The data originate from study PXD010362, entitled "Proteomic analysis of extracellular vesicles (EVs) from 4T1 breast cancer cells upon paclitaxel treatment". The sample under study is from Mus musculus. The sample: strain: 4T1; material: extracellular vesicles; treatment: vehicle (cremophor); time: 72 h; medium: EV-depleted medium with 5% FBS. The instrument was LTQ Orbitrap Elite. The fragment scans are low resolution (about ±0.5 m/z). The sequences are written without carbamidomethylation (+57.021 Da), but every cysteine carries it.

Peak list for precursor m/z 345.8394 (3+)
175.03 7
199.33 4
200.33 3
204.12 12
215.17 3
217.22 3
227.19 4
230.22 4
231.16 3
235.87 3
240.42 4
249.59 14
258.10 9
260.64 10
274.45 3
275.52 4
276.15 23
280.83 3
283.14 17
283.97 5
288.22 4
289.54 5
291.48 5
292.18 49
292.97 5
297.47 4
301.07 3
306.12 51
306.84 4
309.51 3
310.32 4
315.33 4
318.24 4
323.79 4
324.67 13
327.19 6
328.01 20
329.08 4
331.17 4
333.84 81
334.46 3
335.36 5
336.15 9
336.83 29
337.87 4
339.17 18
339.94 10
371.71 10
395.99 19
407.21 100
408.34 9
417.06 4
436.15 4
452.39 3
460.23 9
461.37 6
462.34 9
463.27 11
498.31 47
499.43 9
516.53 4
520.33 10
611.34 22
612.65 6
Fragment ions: 276.15 y2 +EK; 407.21 y3 +M; 204.12 y3++; 520.33 y4 +L; 260.64 y4++; 258.10 b2 +EK; 249.59 b4-H2O++; 611.34 b5-H2O; 306.12 b5-H2O++; 371.71 b6-H2O++; 408.34 y3 iso1
Best hit: EKEELMEK (possible, 60%)
Measured neutral mass: 1034.496 Da